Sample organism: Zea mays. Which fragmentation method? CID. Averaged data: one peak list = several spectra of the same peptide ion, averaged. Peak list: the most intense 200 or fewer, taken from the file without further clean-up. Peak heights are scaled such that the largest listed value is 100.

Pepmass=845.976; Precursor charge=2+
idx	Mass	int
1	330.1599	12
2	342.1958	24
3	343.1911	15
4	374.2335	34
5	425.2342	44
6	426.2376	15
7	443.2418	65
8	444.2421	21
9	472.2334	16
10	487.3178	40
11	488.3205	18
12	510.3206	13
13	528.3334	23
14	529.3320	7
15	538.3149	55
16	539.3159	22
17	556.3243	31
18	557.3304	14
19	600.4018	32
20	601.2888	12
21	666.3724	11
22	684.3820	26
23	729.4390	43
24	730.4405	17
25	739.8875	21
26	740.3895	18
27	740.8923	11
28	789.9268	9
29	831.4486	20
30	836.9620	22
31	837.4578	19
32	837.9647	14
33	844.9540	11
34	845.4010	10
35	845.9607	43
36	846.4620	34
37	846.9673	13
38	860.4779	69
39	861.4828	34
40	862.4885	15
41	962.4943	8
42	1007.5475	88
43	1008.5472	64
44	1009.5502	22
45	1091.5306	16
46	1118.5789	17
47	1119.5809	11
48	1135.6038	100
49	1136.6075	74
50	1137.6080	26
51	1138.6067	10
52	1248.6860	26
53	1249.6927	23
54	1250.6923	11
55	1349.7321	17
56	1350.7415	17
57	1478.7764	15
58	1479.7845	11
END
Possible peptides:
#1 LVETIQFMEILNLK | near certain
Molecular formula: C78H131N17O22S | Calculated monoisotopic mass: 1689.9375 Da | Explained intensity: 96% | Cleavages seen: 10 of 13
Fragment annotation:
mz,ion
330.16,internal-VET
342.20,b3+
343.19,internal-TIQ
374.23,y3+
425.23,b4-H2O+
426.24,b4-H2O+ M+1
443.24,b4+
444.24,b4+ M+1
472.23,internal-ETIQ
487.32,y4+
488.32,y4+ M+1
528.33,a5+
529.33,a5+ M+1
538.31,b5-H2O+
539.32,b5-H2O+ M+1
556.32,b5+
557.33,b5+ M+1
600.40,y5+
666.37,b6-H2O+
684.38,b6+
729.44,y6+
730.44,y6+ M+1
739.89,y12++
740.39,y12++ M+1
740.89,y12++ M+2
831.45,b7+
836.96,precursor-H2O++
837.46,precursor-H2O++ M+1
837.96,precursor-H2O++ M+2
845.96,precursor++
846.46,precursor++ M+1
846.97,precursor++ M+2
860.48,y7+
861.48,y7+ M+1
862.49,y7+ M+2
962.49,b8+
1007.55,y8+
1008.55,y8+ M+1
1009.55,y8+ M+2
1091.53,b9+
1118.58,y9-NH3+
1119.58,y9-NH3+ M+1
1135.60,y9+
1136.61,y9+ M+1
1137.61,y9+ M+2
1138.61,y9+ M+3
1248.69,y10+
1249.69,y10+ M+1
1250.69,y10+ M+2
1349.73,y11+
1350.74,y11+ M+1
1478.78,y12+
1479.78,y12+ M+1